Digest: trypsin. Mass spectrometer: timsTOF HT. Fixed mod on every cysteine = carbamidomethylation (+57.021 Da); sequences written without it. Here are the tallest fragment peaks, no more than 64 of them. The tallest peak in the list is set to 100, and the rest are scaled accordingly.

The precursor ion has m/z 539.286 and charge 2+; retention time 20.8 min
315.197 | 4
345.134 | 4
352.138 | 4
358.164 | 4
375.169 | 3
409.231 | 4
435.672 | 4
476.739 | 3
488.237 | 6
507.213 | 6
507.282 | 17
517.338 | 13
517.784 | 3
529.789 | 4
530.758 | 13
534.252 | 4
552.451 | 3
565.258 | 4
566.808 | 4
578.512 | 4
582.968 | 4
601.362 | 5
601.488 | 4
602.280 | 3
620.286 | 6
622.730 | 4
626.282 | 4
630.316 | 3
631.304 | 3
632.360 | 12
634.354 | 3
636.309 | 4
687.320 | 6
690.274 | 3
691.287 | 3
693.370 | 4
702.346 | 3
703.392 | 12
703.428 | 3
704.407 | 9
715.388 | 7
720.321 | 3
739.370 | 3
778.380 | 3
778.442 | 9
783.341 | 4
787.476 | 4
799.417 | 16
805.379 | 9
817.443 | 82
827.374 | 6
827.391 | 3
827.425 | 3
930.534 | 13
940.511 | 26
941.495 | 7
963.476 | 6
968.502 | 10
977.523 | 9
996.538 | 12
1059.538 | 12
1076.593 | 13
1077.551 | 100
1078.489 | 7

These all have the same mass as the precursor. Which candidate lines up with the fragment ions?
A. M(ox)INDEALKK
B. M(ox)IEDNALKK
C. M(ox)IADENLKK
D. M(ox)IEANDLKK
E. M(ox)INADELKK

Answer: E (M(ox)INADELKK).

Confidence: 99%
Peak annotations:
ion	m/z
b(3)	375.169
y(7) 2+	409.231
p-CH4SO 2+	507.282
y(4)	517.338
b(6)-CH4SO	626.282
y(5)	632.360
b(6)	690.274
y(6)	703.392
y(7)-H2O	799.417
y(7)	817.443
y(8)	930.534